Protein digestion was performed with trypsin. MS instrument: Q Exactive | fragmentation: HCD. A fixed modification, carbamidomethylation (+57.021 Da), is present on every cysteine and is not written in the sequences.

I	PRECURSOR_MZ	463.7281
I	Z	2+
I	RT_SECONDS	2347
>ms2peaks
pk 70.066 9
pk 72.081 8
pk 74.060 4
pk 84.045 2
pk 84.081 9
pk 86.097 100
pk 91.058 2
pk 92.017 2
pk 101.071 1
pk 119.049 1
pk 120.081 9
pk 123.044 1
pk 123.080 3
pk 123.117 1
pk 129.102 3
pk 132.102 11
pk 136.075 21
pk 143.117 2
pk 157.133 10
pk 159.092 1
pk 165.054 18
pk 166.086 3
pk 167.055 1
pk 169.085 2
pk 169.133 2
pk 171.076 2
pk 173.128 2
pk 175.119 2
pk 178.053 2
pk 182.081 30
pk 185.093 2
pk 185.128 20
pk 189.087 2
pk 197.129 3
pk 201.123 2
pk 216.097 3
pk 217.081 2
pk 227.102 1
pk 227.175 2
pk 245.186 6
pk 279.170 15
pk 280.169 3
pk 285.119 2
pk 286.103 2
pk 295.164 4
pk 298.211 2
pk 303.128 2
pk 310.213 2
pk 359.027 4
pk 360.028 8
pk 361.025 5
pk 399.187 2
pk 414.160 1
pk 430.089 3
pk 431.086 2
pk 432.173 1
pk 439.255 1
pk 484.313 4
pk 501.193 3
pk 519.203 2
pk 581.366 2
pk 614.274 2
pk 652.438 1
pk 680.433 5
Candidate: DTSQSILY (prob. 99%)
PTMs: none | Formula: C40H63N9O16 | Precursor mass error: +2.6 ppm | Bonds covered: 5 of 7 | Precursor neutral mass: 925.442 Da | Order not shown by the fragments: D1-T2, S3-Q4
Peak labels: 182.081: y1, 295.164: y2, 217.081: b2, 432.173: b4, 519.203: b5, 286.103: b3-H2O, 414.160: b4-H2O, 501.193: b5-H2O, 614.274: b6-H2O, 189.087: a2, 173.128: int SI-CO, 201.123: int SI, 216.097: int SQ, 227.175: int IL, 285.119: int SQS-H2O, 303.128: int SQS, 74.060: imm T, 84.045: imm Q-NH3, 86.097: imm L/I, 101.071: imm Q, 136.075: imm Y